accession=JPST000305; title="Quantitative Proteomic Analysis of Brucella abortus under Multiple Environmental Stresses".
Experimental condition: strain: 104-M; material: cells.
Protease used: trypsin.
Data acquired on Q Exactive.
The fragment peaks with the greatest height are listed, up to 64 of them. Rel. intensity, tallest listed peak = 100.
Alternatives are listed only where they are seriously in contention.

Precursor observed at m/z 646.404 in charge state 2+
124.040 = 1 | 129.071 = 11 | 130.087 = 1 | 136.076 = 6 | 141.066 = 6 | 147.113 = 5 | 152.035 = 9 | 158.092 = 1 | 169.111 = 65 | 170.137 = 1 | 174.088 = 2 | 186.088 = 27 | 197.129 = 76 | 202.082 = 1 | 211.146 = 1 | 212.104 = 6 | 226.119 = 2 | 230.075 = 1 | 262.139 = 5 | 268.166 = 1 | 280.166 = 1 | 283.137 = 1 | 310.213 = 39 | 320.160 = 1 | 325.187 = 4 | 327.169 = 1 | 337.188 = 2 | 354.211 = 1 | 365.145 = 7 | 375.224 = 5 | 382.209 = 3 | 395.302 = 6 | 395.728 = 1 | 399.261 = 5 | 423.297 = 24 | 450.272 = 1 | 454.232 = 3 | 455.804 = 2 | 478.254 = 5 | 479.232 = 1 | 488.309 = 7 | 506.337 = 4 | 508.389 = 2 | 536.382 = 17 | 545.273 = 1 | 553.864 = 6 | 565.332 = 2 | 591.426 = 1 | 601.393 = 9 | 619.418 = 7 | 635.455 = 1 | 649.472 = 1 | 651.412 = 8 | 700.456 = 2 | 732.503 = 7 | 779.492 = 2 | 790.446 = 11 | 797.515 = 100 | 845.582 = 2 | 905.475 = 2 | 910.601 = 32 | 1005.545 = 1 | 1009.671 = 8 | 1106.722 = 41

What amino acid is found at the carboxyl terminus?
Lysine [K].

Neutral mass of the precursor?
1290.793 Da = 2 × (m/z − 1.00728).

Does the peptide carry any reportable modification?
Nope.

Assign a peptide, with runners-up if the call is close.
#1 GQPVIPVLLIDK [almost certain, 99%]

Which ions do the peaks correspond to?
130.09 -> y1-NH3 | 147.11 -> y1 | 158.09 -> a2 | 186.09 -> b2 | 197.13 -> internal PV | 211.15 -> internal IP | 226.12 -> internal QP | 262.14 -> y2 | 283.14 -> b3 | 310.21 -> internal PVI | 325.19 -> internal QPV | 375.22 -> y3 | 382.21 -> b4 | 399.26 -> y7++ | 423.30 -> internal IPVL | 455.80 -> y8++ | 488.31 -> y4 | 506.34 -> internal PVIPV | 536.38 -> internal PVLLI | 553.86 -> y10++ | 601.39 -> y5 | 619.42 -> internal PVIPVL | 651.41 -> internal PVLLID | 700.46 -> y6 | 797.52 -> y7 | 910.60 -> y8 | 1009.67 -> y9 | 1106.72 -> y10

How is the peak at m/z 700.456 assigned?
m/z 700.456 = y6; the last 6 residues (VLLIDK), charge 1+.